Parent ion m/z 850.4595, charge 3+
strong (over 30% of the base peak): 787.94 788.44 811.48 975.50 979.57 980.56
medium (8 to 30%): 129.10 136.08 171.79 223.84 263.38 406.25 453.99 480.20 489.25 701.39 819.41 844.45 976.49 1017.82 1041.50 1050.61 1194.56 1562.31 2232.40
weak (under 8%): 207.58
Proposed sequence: AKQYDGLAQPPQTTAPAPGQAALVR
Estimated confidence: 0.60
What each peak is: [(979.57, "y10"), (788.44, "y16++ isotope"), (787.94, "y16++"), (975.50, "b9"), (811.48, "y8"), (406.25, "y8++"), (1050.61, "y11"), (136.08, "imm(Y)")]

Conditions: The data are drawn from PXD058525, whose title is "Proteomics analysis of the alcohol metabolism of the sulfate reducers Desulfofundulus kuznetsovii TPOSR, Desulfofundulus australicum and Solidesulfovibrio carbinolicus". Recorded for this sample: material: cells; genotype: wild type; treatment: electron donor: ethanol; dose: 20 mM; medium: sulfate basal medium with cobalt and vitamin B12; time: mid-exponential phase. Digestion of the proteins employed trypsin. Fragment spectra were generated by HCD and measured on Orbitrap Exploris 480.